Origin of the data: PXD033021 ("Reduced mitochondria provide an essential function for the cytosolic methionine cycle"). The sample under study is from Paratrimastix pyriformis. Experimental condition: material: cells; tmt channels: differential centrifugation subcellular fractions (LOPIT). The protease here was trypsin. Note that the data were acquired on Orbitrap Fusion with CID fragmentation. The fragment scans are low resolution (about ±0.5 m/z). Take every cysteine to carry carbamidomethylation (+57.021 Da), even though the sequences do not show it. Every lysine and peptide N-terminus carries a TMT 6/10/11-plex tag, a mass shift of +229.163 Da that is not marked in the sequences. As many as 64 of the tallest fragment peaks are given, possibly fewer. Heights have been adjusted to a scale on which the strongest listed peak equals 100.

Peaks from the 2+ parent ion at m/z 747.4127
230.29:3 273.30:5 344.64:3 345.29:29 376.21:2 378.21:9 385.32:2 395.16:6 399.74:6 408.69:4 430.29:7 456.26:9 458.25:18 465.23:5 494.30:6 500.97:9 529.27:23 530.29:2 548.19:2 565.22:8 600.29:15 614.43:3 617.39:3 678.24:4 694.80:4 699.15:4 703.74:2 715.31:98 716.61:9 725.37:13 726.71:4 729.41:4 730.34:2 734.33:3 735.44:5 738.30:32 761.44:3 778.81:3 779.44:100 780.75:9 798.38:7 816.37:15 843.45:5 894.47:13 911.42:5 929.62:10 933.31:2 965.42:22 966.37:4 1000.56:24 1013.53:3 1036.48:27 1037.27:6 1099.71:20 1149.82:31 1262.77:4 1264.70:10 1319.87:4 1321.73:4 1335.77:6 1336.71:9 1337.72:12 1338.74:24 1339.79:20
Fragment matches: 345.29 (b(1)) | 378.21 (y(3)-NH3) | 395.16 (y(3)) | 430.29 (a(2)) | 458.25 (b(2)) | 494.30 (y(4)) | 529.27 (b(3)) | 530.29 (b(3) iso1) | 548.19 (y(5)-NH3) | 565.22 (y(5)) | 600.29 (b(4)) | 715.31 (b(5)) | 738.30 (precursor-H2O^2+) | 761.44 (y(7)-H2O) | 779.44 (y(7)) | 798.38 (b(6)-H2O) | 816.37 (b(6)) | 894.47 (y(8)) | 911.42 (b(7)-H2O) | 929.62 (b(7)) | 965.42 (y(9)) | 966.37 (y(9) iso1) | 1000.56 (b(8)) | 1036.48 (y(10)) | 1099.71 (b(9)) | 1149.82 (y(11)) | 1262.77 (b(10))
Sequence: DLAADTLAVYGR, 0.99
Modified residues: only the fixed ones | Molecular formula: C63[13C]4H109N16[15N]O21 | Calculated monoisotopic mass: 1492.8088 Da | Precursor error: +1.3 ppm | Cleavages seen: 10 of 11 | Measured neutral mass: 1492.811 Da | Order not fixed by the main ion series: G11-R12